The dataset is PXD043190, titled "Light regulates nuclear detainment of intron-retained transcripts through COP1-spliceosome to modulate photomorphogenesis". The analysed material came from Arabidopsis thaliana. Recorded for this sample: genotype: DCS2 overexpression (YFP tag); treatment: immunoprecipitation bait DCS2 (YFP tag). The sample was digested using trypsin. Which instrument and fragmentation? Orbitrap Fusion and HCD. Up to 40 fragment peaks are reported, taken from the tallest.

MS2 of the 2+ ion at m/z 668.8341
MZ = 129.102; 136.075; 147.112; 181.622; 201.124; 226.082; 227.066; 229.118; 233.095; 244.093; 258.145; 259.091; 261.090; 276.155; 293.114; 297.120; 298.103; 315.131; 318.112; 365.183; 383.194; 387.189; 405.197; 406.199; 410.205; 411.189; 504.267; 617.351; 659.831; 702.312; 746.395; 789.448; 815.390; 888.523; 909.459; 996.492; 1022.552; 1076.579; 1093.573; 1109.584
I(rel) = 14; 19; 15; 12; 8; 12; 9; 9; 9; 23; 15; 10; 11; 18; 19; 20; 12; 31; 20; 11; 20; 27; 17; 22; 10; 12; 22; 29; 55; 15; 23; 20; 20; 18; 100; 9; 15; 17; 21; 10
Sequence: QDAIYELVEEK [0.99]
Elemental formula: C59H93N13O22 | Monoisotopic mass: 1335.6558 Da | Precursor error: -1.6 ppm | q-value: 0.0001
What each peak is: 129.10 y1-H2O, 136.08 Y immonium, 147.11 y1, 201.12 int(VE-CO), 226.08 b2-H2O, 227.07 b2-NH3, 229.12 int(VE), 244.09 b2, 258.15 y2-H2O, 259.09 int(EE), 276.16 y2, 293.11 int(YE), 297.12 b3-H2O, 298.10 b3-NH3, 315.13 b3, 365.18 y6-NH3++, 387.19 y3-H2O, 405.20 y3, 406.20 int(IYE), 410.21 b4-H2O, 411.19 b4-NH3, 504.27 y4, 617.35 y5, 659.83 p-H2O++, 702.31 b6-H2O, 746.40 y6, 815.39 b7-H2O, 909.46 y7, 1022.55 y8, 1093.57 y9